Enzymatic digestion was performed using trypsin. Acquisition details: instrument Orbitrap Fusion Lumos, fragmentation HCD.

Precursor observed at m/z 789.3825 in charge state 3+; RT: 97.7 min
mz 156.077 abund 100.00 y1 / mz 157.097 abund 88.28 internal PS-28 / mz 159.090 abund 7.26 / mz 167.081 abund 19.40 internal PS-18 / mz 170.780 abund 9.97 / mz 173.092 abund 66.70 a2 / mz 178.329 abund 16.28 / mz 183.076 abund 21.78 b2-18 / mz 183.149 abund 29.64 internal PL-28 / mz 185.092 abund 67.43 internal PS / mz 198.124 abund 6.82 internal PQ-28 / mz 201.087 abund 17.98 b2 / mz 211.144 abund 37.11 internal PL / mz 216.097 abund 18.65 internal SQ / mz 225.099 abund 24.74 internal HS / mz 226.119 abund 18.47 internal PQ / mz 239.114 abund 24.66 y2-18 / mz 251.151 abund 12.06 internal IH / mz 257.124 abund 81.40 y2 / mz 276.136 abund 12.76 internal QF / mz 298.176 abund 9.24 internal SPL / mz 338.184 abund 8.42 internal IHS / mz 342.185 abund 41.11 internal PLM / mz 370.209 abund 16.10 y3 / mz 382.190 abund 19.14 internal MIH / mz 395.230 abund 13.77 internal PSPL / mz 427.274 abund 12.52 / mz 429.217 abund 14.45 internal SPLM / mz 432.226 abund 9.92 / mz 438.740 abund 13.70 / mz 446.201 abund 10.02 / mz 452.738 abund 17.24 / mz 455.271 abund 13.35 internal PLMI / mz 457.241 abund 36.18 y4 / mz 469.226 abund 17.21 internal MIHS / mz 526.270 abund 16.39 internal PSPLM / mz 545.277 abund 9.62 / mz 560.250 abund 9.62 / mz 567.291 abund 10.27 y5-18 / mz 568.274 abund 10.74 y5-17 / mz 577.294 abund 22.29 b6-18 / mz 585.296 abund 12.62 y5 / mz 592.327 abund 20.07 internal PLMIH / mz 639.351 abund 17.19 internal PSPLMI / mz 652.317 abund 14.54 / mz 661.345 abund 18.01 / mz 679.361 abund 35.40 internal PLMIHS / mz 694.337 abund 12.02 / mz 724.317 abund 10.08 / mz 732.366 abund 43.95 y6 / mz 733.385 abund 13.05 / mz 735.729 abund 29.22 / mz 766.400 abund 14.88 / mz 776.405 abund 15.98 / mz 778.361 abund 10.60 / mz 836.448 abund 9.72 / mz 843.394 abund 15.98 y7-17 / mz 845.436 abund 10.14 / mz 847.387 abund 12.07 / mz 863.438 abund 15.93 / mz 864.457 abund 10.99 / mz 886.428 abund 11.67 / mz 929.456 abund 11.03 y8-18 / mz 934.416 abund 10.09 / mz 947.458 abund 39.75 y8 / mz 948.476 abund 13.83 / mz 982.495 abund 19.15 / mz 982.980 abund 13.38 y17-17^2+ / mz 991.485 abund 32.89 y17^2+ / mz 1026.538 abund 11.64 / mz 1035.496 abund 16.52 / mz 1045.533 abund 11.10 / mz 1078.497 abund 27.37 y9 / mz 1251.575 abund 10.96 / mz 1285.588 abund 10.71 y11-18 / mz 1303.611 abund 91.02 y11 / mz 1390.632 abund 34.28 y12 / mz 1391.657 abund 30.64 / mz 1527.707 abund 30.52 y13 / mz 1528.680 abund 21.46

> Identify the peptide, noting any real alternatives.
* EAPSPLMIHSPQMSQFQSLTH | 99%